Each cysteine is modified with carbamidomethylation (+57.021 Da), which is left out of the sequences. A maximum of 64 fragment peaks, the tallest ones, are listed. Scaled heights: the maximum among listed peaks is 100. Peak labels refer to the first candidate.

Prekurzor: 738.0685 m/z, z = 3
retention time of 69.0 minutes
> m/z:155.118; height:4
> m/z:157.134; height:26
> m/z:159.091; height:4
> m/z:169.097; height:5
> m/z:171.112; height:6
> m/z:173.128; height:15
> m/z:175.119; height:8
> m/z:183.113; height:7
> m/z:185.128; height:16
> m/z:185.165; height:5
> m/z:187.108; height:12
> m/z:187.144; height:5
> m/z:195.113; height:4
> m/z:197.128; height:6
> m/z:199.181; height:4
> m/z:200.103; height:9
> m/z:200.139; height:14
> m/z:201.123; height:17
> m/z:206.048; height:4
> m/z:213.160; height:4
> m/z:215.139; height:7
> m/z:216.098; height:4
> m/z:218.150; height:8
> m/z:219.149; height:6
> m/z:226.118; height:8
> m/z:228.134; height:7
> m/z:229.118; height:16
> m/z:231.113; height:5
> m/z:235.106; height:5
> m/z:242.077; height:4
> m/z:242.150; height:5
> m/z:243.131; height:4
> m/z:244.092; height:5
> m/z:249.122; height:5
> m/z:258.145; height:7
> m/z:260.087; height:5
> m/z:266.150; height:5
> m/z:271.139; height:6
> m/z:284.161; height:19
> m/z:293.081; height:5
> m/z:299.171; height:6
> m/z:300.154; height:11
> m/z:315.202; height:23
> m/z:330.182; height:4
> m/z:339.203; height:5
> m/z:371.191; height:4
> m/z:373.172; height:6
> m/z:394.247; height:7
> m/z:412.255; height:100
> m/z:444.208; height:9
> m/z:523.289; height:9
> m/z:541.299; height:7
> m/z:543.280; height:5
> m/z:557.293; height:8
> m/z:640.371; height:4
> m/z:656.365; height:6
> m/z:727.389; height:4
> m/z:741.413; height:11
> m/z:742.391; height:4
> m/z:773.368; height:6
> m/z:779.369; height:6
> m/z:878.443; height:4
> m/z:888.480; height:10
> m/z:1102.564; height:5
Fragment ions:
218.150: y2
315.202: y3
412.255: y4
541.299: y5
640.371: y6
741.413: y7
888.480: y8
185.128: b2
300.154: b3
444.208: b5
557.293: b6
656.365: b7
727.389: b8
200.139: y2-H2O
201.123: y2-NH3
394.247: y4-H2O
523.289: y5-H2O
543.280: y10-NH3²⁺
157.134: a2
169.097: PA internal
171.112: GI internal
185.165: IV-CO internal
195.113: PP internal
200.103: AQ internal
213.160: IV internal
229.118: LD internal
231.113: FT-H2O internal
242.077: DSG-H2O internal
249.122: FT internal
258.145: SGI internal
260.087: DSG internal
266.150: PPA internal
271.139: AQA internal
299.171: VAQ internal
371.191: AALD internal
373.172: LDSG internal
Likeliest peptide: ALDSGIVAQAALDVFTVEPPAK
Chance of being right: 99%
Calculated mass: 2211.1787 Da | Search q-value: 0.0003 | Residues whose order the peaks leave open: A1-L2, S4-G5, Q9-V14, A21-K22

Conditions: Protein cleavage by trypsin. The experiment used HCD for fragmentation.